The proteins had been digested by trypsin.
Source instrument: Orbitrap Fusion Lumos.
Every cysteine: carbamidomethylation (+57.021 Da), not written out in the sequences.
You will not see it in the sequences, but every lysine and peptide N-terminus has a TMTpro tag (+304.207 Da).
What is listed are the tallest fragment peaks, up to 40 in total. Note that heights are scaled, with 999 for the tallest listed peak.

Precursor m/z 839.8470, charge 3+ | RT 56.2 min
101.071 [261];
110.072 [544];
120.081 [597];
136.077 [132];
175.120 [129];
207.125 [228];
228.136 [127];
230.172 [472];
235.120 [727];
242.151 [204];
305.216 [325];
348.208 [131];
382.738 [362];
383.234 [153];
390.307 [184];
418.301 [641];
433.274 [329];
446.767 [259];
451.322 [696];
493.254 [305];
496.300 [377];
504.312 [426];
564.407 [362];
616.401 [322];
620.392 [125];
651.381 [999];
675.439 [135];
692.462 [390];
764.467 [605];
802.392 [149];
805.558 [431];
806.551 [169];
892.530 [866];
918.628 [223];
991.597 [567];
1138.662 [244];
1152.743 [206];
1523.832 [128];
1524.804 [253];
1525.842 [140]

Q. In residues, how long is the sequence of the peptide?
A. 16 amino acid residues.

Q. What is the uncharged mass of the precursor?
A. By the relation M = (m/z − 1.00728) × 3, M is 2516.519 Da.

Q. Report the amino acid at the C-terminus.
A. K (lysine).

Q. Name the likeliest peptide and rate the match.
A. QAFLQVFVQPHILQLK
Match probability: 99%

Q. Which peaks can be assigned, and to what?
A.
- b3+, 651.381
- b5+, 892.530
- int PH, 235.120
- y1+, 451.322
- b4+, 764.467
- immonium F, 120.081
- b6+, 991.597
- immonium H, 110.072
- y4+, 805.558
- b2+, 504.312
- y3+, 692.462
- y2+, 564.407
- b1+, 433.274
- intact tag, 305.216
- immonium Q, 101.071
- b7+, 1138.662
- int PH-CO, 207.125
- y5+, 918.628
- y7+, 1152.743
- int LQ, 242.151
- y3-NH3+, 675.439
- int QV, 228.136

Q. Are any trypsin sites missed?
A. It has none.

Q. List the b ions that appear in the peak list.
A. b1, b2, b3, b4, b5, b6 and b7.

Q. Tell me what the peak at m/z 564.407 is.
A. The ion y2+ gives the peak at m/z 564.407; it corresponds to the last 2 residues (LK), charge 1+.